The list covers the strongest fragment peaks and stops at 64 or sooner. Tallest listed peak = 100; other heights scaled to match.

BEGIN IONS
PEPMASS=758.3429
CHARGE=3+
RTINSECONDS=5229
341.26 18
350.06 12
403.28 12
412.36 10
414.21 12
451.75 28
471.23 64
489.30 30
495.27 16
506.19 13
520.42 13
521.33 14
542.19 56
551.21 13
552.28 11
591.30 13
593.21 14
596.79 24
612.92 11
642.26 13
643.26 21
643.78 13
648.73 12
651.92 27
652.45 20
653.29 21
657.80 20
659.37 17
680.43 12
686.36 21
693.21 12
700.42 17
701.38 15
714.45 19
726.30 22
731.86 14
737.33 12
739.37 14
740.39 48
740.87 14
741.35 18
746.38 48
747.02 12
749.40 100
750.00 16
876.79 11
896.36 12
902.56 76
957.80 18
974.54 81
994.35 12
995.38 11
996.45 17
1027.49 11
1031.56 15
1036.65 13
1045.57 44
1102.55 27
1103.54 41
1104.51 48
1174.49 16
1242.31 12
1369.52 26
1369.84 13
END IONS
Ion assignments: 403.28 = y7++ | 902.56 = y8 +P | 451.75 = y8++ | 1031.56 = y9 +E | 740.39 = y13++ | 350.06 = b3 +VYS | 551.21 = b5 +SN | 680.43 = b6 +E | 737.33 = b7 +G | 471.23 = b9++ +GF | 1242.31 = b12 +DGE | 686.36 = b13++ +E | 957.80 = b18++ | 341.26 = y3-H2O | 700.42 = y6-H2O | 612.92 = b12-H2O++
Candidate: VYSSNEGGFDGEEPSEMVIVK [0.90]
Molecular formula: C98H149N23O37S
Theoretical neutral mass: 2272.0205 Da
Error: -6.0 ppm
Share of listed intensity explained: 27%
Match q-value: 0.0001
From protein: Fibronectin type-III domain-containing protein (AB1Y20_011442, A0AB34ILV7)
Location: 750-770
Measured neutral mass: 2272.007 Da
Order taken from the database: V1-S3, S4-N5, D10-E12, S15-V18, I19-K21

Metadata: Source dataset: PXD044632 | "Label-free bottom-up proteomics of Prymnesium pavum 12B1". Species of origin: Prymnesium parvum. The sample: strain: 12B1; material: lyophilized cell pellet; extract: tryptic peptides (urea/SDS lysate). Enzyme used for proteolysis: trypsin. Recorded with CID fragmentation (instrument: Orbitrap Fusion). Fragment masses are of low resolution, good to about 0.5 m/z.